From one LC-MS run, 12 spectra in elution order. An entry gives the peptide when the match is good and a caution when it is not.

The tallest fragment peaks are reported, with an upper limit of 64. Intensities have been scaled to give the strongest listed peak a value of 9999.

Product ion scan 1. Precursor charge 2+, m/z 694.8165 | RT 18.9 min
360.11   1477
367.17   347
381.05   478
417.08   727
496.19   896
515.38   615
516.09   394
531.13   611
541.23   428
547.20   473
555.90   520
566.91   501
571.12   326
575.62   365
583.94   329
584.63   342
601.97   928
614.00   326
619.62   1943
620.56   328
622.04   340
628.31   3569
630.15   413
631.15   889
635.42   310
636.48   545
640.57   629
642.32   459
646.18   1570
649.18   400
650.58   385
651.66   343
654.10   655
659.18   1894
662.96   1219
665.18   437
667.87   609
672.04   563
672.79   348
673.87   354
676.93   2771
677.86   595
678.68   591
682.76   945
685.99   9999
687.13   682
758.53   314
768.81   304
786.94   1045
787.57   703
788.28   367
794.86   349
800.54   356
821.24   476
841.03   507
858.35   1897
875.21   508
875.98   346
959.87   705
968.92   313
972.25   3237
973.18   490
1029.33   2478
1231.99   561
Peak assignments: y3 at 360.11 | b1 at 367.17 | y4 at 417.08 | b2 at 496.19 | y5 at 531.13 | y6 at 601.97 | b9++ at 628.31 | a3 at 631.15 | b3 at 659.18 | precursor-H2O++ at 685.99 | b5 at 858.35 | y8-H2O at 875.21 | b6 at 972.25 | b6 M+1 at 973.18 | b7 at 1029.33
Peptide: [TMT6plex]-HEYQANGPED
Confidence in the match: confident, 99%
Other possibilities: n/a
PTMs: a TMT 6/10/11-plex tag on the N-terminus

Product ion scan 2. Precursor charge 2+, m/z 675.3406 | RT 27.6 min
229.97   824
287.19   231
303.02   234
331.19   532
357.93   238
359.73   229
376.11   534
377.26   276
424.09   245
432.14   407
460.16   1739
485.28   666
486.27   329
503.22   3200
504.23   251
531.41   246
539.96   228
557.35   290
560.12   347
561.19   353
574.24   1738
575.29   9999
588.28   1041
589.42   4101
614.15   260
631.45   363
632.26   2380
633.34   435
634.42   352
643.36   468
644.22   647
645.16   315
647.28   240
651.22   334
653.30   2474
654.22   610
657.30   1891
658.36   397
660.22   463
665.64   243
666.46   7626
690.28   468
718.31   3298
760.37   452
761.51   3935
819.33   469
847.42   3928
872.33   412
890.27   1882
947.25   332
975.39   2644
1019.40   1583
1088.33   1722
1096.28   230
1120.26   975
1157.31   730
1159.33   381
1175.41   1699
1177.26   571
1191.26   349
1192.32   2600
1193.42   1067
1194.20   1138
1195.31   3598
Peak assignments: a1 at 303.02 | b1 at 331.19 | a2 at 432.14 | b2 at 460.16 | y4-H2O at 485.28 | y4 at 503.22 | y4 M+1 at 504.23 | a3 at 561.19 | b3 at 589.42 | y5-H2O at 614.15 | y5 at 632.26 | y5 M+1 at 633.34 | precursor-H2O++ at 666.46 | a4 at 690.28 | b4 at 718.31 | y6 at 761.51 | a5 at 819.33 | b5 at 847.42 | y7-H2O at 872.33 | y7 at 890.27 | b6 at 975.39 | y8 at 1019.40 | b7 at 1088.33 | b8 at 1175.41
Peptide: [TMT6plex]-TEEEEQLSR
Confidence in the match: confident, 99%
Other possibilities: n/a
PTMs: a TMT 6/10/11-plex tag on the N-terminus

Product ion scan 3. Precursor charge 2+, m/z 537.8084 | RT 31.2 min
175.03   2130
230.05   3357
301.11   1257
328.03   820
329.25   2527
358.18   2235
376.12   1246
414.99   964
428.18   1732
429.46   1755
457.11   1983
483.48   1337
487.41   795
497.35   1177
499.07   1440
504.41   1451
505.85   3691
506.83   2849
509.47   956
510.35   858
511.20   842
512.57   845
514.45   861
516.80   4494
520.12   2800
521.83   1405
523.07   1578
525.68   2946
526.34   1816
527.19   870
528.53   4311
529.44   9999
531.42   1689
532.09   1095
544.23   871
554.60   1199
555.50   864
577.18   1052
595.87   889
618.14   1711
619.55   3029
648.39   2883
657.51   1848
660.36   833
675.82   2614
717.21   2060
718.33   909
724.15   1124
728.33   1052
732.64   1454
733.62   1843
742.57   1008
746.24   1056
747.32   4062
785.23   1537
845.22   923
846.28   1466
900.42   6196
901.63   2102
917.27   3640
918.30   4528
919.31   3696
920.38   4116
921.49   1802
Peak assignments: y1 at 175.03 | b1 at 358.18 | b2 at 457.11 | b3-H2O at 526.34 | precursor-H2O++ at 528.53 | y4 at 531.42 | b3 at 544.23 | y5 at 618.14 | b4 at 657.51 | y6 at 717.21 | y6 M+1 at 718.33 | b5 at 785.23 | b6 at 900.42
Peptide: [TMT6plex]-QVSLQDR
Confidence in the match: confident, 98%
Other possibilities: n/a
PTMs: a TMT 6/10/11-plex tag on the N-terminus

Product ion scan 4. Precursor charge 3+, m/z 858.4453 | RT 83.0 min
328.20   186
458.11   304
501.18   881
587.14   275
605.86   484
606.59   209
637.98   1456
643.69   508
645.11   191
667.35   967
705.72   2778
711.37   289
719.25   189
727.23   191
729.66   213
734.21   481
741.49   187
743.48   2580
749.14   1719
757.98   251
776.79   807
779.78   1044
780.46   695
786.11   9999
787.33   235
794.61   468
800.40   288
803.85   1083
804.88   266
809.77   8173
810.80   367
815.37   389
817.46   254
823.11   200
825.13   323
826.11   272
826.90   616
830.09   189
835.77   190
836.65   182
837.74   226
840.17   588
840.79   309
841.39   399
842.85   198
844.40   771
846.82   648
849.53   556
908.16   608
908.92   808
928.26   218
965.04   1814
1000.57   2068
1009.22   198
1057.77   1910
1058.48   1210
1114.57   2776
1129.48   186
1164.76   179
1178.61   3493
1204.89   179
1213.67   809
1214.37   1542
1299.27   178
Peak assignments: b5++ at 501.18 | b8++ at 637.98 | b14+++ at 667.35 | b15+++ at 705.72 | b9++ at 711.37 | b10++ at 779.78 | b17+++ at 786.11 | b18+++ at 809.77 | b12++ at 908.92 | b13++ at 965.04 | b14++ at 1000.57 | b15++ at 1058.48 | b16++ at 1114.57 | b17++ at 1178.61 | b18++ at 1214.37
Peptide: [TMT6plex]-K[TMT6plex]LEGDASDFHEQIADLQAQ
Confidence in the match: confident, 99%
Other possibilities: n/a
PTMs: a TMT 6/10/11-plex tag on the N-terminus and a TMT 6/10/11-plex tag on K1

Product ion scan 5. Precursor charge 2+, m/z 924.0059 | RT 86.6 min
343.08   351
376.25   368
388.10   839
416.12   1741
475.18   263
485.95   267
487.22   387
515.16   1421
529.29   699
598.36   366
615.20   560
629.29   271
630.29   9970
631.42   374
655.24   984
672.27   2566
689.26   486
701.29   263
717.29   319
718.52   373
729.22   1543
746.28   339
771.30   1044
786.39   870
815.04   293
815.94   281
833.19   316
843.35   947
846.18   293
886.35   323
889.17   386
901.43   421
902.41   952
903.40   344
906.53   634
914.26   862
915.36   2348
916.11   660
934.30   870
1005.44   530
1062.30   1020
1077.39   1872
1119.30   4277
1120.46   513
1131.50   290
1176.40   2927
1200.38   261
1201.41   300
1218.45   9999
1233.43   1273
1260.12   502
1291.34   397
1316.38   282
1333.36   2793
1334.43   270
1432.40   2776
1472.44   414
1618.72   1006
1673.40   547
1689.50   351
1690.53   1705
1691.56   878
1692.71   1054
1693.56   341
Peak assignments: y4 at 416.12 | y5 at 529.29 | b5-NH3 at 629.29 | a6 at 689.26 | b6 at 717.29 | y8-NH3 at 886.35
Peptide: [TMT6plex]-GGAAC[Carbamidomethyl]ARAM[Oxidation]ARLGALR
Confidence in the match: likely, 75%
Other possibilities: n/a

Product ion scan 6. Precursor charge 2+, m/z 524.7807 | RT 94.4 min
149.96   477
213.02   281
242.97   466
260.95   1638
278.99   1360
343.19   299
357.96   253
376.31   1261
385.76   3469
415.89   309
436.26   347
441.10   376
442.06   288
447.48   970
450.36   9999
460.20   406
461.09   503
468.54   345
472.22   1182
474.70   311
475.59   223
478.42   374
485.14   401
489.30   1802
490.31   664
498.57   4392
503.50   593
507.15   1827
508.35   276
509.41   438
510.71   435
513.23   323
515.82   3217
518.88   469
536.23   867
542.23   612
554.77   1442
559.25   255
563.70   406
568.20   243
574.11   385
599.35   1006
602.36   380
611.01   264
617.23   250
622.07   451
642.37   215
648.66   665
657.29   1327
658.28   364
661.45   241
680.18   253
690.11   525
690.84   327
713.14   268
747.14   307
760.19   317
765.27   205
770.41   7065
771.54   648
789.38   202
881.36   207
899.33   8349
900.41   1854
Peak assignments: y1 at 149.96 | y2-H2O at 260.95 | y2 at 278.99 | b1 at 343.19 | y4 at 507.15 | y4 M+1 at 508.35 | precursor-H2O++ at 515.82 | b3 at 542.23 | y5-H2O at 617.23 | b4 at 657.29 | b4 M+1 at 658.28 | b5 at 770.41 | b5 M+1 at 771.54 | b6-H2O at 881.36 | b6 at 899.33 | b6 M+1 at 900.41
Peptide: [TMT6plex]-IAQDLEM
Confidence in the match: probable, 95%
Other possibilities: n/a
PTMs: a TMT 6/10/11-plex tag on the N-terminus

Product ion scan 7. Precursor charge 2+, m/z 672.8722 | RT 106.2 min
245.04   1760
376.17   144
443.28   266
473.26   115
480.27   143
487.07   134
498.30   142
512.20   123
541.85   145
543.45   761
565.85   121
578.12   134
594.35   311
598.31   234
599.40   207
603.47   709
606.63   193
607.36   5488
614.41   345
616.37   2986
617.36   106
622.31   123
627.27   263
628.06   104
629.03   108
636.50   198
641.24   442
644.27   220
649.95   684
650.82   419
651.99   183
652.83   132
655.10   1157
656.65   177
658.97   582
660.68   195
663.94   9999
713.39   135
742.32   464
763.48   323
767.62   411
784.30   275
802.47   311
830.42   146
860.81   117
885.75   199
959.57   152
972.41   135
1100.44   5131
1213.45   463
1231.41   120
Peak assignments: no ion series assigned
Peptide: unidentified

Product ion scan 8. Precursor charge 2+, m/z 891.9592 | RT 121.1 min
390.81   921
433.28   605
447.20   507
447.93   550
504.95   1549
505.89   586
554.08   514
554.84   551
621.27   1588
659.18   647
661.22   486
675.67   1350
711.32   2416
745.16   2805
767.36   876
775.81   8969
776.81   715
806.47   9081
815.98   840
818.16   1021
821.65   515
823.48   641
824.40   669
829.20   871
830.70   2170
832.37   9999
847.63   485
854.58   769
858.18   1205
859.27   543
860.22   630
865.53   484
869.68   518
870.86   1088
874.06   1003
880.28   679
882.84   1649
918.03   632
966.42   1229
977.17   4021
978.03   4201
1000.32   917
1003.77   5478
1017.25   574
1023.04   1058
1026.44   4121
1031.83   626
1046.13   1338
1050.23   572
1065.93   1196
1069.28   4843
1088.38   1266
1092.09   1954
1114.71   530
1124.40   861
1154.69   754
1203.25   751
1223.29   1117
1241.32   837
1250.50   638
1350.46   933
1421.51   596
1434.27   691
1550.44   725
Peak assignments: y4 at 433.28 | b4 at 659.18 | b5 at 806.47 | y8 at 880.28 | precursor-H2O++ at 882.84 | y9 at 977.17 | b7-NH3 at 1000.32 | b7 at 1017.25 | b8 at 1088.38 | y10 at 1124.40 | b10 at 1350.46 | b11 at 1421.51 | b12 at 1550.44
Peptide: [TMT6plex]-LSQTFPNADFAEIT
Confidence in the match: confident, 99%
Other possibilities: n/a
PTMs: a TMT 6/10/11-plex tag on the N-terminus

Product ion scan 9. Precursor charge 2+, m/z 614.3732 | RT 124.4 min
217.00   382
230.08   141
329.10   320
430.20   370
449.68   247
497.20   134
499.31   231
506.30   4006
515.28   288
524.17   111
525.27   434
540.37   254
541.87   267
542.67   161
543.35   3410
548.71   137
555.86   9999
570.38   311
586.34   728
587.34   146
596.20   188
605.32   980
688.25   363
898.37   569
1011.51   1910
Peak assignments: y2 at 217.00 | a2 at 430.20 | y5 at 540.37 | precursor-H2O++ at 605.32 | b4 at 688.25 | b6 at 898.37 | b7 at 1011.51
Peptide: [TMT6plex]-DLETPIIVV
Confidence in the match: probable, 85%
Other possibilities: n/a
PTMs: a TMT 6/10/11-plex tag on the N-terminus

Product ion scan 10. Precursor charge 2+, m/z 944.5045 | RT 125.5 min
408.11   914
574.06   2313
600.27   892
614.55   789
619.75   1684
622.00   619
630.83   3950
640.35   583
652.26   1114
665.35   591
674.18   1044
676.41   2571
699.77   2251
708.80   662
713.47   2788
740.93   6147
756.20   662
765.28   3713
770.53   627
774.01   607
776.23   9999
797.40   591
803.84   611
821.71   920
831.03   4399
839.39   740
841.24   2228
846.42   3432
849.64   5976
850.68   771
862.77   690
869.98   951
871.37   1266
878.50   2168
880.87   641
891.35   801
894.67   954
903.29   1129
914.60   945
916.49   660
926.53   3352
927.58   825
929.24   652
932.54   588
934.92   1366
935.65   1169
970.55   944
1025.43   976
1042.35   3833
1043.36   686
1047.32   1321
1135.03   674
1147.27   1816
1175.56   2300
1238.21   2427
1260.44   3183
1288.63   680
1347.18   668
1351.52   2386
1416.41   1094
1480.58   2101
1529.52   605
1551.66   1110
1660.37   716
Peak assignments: y4 at 408.11 | b3 at 600.27 | b4 at 713.47 | b5 at 841.24 | y8 at 846.42 | precursor-H2O++ at 935.65 | b7-NH3 at 1025.43 | b7 at 1042.35 | b7 M+1 at 1043.36 | y10 at 1047.32 | y11 at 1175.56 | y12 at 1288.63 | b10 at 1351.52 | b11 at 1480.58 | y14 at 1529.52 | b12 at 1551.66
Peptide: [TMT6plex]-EQLLQSNPVLEAFGN
Confidence in the match: confident, 99%
Other possibilities: n/a
PTMs: a TMT 6/10/11-plex tag on the N-terminus

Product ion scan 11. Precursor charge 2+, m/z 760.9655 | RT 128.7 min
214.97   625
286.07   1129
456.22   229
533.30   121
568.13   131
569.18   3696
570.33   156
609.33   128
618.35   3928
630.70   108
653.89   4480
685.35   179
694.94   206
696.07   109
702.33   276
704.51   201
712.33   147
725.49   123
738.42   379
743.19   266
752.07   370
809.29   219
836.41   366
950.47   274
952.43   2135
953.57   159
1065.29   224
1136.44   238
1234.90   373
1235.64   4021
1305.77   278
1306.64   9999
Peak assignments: y2 at 214.97 | y3 at 286.07 | b3 at 569.18 | b3 M+1 at 570.33 | precursor-H2O++ at 752.07 | b6 at 836.41 | b7 at 950.47 | y10 at 952.43 | y10 M+1 at 953.57 | b9 at 1136.44 | b10 at 1235.64 | b11 at 1306.64
Peptide: [TMT6plex]-ILIPGINDAVAPV
Confidence in the match: confident, 99%
Other possibilities: n/a
PTMs: a TMT 6/10/11-plex tag on the N-terminus

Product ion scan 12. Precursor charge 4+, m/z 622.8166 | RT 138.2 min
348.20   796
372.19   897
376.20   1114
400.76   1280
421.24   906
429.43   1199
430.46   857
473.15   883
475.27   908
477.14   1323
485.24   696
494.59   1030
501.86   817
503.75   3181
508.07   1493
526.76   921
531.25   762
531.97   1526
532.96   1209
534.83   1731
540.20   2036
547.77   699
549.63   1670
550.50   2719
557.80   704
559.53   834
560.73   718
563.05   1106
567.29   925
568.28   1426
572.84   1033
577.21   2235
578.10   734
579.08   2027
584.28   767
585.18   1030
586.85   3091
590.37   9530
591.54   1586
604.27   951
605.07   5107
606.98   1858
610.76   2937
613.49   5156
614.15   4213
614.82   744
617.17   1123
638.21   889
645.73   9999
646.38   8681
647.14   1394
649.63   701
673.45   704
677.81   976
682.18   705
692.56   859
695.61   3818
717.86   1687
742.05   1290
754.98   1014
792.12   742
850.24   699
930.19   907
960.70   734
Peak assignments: y1 at 376.20 | y2 at 477.14 | b8-H2O++ at 590.37 | b3-H2O at 604.27 | y3 at 614.15 | y9++ at 645.73 | y10++ at 695.61 | b11++ at 742.05 | b5 at 850.24
Peptide: [TMT6plex]-NYDLDFTVGVEFDEHTK[TMT6plex] with an M+1 precursor
Confidence in the match: confident, 99%
Other possibilities: n/a
PTMs: a TMT 6/10/11-plex tag on the N-terminus and a TMT 6/10/11-plex tag on K17

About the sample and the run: This sample is of Mus musculus origin. Gnotobiotic mice were colonized with a bacterial consortium, a fungal consortium, both, or kept germ-free to study how gut fungi change the host proteome. Jejunal tissue was analysed with TMT 6-plex labelling, with several samples mixed in each run. Sample details: material: jejunal tissue. The sample was digested using trypsin. Run on Orbitrap Fusion Lumos, fragmented with CID. Expect fragment mass errors of up to 0.5 m/z.